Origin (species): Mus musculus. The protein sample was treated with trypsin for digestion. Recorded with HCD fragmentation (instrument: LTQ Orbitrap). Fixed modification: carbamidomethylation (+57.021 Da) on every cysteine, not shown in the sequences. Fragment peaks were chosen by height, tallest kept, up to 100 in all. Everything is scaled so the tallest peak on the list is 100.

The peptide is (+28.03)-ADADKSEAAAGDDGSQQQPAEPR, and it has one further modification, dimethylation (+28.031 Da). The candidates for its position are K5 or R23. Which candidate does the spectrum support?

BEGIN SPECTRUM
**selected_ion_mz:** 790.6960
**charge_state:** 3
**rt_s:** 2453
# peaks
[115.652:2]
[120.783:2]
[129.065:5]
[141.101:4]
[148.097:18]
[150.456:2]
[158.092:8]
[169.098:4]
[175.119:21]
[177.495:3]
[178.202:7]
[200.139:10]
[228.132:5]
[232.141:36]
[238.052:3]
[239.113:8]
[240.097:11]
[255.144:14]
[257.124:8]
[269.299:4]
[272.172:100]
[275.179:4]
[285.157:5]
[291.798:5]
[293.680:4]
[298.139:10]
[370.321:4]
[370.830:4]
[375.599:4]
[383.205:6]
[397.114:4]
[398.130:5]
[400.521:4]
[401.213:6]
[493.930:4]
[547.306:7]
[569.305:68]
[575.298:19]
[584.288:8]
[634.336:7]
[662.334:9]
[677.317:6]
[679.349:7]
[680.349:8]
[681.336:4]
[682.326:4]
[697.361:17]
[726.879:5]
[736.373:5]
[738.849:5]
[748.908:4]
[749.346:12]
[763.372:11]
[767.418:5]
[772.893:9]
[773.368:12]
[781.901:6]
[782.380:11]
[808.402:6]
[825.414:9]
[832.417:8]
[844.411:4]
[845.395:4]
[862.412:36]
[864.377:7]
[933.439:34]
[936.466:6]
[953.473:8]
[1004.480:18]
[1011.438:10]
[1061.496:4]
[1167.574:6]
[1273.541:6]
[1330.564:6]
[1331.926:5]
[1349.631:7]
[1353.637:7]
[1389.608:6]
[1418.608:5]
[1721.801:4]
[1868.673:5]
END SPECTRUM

Position of the modification: K5. Written out: (+28.03)-ADADK(+28.03)SEAAAGDDGSQQQPAEPR. Checked against y1 at 175.119, y2 at 272.172 and y5 at 569.305: K5 fits, no fit for R23.

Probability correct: 0.90
Marked peaks: 158.092: y1-NH3 | 175.119: y1 | 255.144: y2-NH3 | 272.172: y2 | 285.157: y5++ | 298.139: internal PAE | 383.205: y3-H2O | 401.213: y3 | 569.305: y5 | 679.349: y6-H2O | 680.349: y6-NH3 | 697.361: y6 | 773.368: b7 | 808.402: y7-NH3 | 825.414: y7 | 844.411: b8 | 936.466: y8-NH3 | 953.473: y8 | 1273.541: b13 | 1330.564: b14